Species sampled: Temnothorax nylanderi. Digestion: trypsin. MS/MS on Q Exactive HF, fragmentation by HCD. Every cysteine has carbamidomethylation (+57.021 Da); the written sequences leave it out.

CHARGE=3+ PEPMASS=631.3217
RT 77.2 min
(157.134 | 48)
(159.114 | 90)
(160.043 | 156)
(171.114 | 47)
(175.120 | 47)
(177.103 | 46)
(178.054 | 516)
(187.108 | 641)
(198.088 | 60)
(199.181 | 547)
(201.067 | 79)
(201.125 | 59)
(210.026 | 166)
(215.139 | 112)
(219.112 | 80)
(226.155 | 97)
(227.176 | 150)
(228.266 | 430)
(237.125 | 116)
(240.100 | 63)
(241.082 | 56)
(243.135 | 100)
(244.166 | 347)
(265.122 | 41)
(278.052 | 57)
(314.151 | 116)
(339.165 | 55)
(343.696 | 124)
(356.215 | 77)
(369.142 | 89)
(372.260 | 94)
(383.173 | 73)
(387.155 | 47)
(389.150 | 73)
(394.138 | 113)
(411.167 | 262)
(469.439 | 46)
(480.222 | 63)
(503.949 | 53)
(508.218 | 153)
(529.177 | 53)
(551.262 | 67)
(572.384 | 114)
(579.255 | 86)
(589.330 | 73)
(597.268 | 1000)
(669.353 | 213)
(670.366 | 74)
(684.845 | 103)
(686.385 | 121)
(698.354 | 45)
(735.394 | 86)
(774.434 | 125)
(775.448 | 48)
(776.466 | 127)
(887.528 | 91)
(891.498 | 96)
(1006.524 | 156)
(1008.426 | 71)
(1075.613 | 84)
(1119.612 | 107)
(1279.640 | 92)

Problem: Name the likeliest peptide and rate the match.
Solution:
1. ILEEQCLDDGFSLKPK | very high

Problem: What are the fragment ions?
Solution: 244.166 is y2, 372.260 is y3, 572.384 is y5, 776.466 is y7, 891.498 is y8, 1006.524 is y9, 1119.612 is y10, 1279.640 is y11, 227.176 is b2, 356.215 is b3, 226.155 is y2-H2O, 199.181 is a2, 369.142 is EEQ-H2O internal, 387.155 is EEQ internal, 389.150 is CLD internal

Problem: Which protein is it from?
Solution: Proteasome subunit beta (LOC112466683, A0A6J1RD07, Temnothorax curvispinosus), residues 114 to 129; number of other genes with the same peptide: 3.